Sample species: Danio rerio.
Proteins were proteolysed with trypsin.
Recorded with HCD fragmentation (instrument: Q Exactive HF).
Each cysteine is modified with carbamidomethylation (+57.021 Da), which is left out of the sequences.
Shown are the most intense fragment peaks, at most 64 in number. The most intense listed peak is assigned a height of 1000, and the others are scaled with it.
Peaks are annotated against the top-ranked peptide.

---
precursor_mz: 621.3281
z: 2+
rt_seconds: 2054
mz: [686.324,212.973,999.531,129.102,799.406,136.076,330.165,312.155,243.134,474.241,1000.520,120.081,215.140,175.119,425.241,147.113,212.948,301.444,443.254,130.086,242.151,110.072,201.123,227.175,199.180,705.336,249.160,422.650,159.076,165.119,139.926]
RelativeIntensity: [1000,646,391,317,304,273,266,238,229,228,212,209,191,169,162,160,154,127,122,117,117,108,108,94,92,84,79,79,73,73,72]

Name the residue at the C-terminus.
Arginine, symbol R.

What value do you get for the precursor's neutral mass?
1240.642 Da [(m/z − 1.00728) × 2].

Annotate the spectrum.
mz,ion
686.324,y6
999.531,y9
799.406,y7
330.165,b3
312.155,b3-H2O
243.134,b2
474.241,y4
215.140,a2
175.119,y1
425.241,b4-H2O
443.254,b4
201.123,internal SI
227.175,internal IL
199.180,internal IL-CO

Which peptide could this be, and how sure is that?
IESILPDGQNR
Match probability: 0.99

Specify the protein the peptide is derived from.
Low-density lipoprotein receptor-related protein 2 (lrp2b, A0A8M9Q8X3), residues 4245 to 4255.

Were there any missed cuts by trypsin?
None were missed.

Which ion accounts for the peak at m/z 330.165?
The signal at m/z 330.165 corresponds to b3, namely the first 3 residues (IES), charge 1+.